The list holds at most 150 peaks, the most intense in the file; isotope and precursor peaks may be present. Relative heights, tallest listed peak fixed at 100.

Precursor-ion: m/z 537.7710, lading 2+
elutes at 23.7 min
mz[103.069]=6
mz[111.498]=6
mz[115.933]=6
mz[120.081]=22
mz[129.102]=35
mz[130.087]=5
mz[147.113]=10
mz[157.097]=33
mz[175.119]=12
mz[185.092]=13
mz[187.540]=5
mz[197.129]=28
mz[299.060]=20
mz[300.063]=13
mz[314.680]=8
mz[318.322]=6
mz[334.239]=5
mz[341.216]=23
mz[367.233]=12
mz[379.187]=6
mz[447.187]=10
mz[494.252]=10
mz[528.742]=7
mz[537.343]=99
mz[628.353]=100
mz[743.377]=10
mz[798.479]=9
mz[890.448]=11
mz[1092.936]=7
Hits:
1. SPFDPNNKR [0.99]
Formula: C46H71N15O15 | Calculated monoisotopic mass: 1073.5254 Da | Mass error: +1.9 ppm | Intensity explained: 43% | Backbone bonds with an ion: 5 of 8 | Protein match: Sarcosine dehydrogenase, mitochondrial (SARDH, Q9UL12) | Location: 905-913 | Precursor neutral mass: 1073.527 Da
Peaks accounted for: 628.353 (y5) | 157.097 (a2) | 120.081 (immonium F) | 185.092 (b2) | 175.119 (y1) | 890.448 (y7) | 494.252 (y8^2+) | 447.187 (b4) | 743.377 (y6) | 314.680 (y5^2+)

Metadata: The sample was taken from Homo sapiens. Biopsies homogenised in RIPA with inhibitors; pools of five per outcome separated by SDS-PAGE, lanes cut into horizontal slices, in-gel reduction, alkylation and trypsin digestion; nano-UHPLC-MS/MS on Q Exactive HF, label-free. Conditions of this sample: run type: fraction series; material: kidney cortex biopsy, pooled; fraction: gel slice 23. The proteins had been digested by trypsin. Measured on Q Exactive HF.